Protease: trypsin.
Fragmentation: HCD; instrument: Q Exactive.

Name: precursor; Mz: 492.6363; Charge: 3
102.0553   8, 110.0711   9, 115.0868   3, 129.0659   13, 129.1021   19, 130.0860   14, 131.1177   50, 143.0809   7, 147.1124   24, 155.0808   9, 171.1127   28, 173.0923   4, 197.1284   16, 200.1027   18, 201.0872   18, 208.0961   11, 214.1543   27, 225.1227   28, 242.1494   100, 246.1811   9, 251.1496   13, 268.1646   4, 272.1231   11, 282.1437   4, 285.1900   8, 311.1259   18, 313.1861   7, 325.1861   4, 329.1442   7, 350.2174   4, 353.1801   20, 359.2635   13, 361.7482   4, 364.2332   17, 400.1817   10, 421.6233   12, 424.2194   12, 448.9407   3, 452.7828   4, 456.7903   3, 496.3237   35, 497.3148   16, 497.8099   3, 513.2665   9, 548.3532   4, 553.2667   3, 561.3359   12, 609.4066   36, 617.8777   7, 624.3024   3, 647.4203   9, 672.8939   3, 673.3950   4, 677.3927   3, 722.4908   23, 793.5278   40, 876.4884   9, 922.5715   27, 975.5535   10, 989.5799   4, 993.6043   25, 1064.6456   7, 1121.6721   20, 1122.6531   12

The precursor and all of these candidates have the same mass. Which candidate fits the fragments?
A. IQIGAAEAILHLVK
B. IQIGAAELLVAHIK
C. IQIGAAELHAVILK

Chosen: A (IQIGAAEAILHLVK).

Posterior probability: 99%
Matched peaks: Imm-E 102.0553 | Imm-H 110.0711 | internal-AA-CO 115.0868 | internal-GA 129.0659 | y1-H2O 129.1021 | y1-NH3 130.0860 | internal-AA 143.0809 | y1 147.1124 | internal-IG 171.1127 | internal-AE-CO 173.0923 | internal-GAA 200.1027 | internal-AE 201.0872 | a2 214.1543 | b2-NH3 225.1227 | b2 242.1494 | y2 246.1811 | internal-LH 251.1496 | internal-AAE 272.1231 | internal-IGAA 313.1861 | internal-GAAE 329.1442 | internal-HLV 350.2174 | y3 359.2635 | y6^2 361.7482 | internal-ILH 364.2332 | y8-H2O^2 452.7828 | y4 496.3237 | y11^2 561.3359 | y5 609.4066 | y12^2 617.8777 | y13-NH3^2 673.3950 | y6 722.4908 | y7 793.5278 | y8 922.5715 | y9 993.6043 | y10 1064.6456 | y11 1121.6721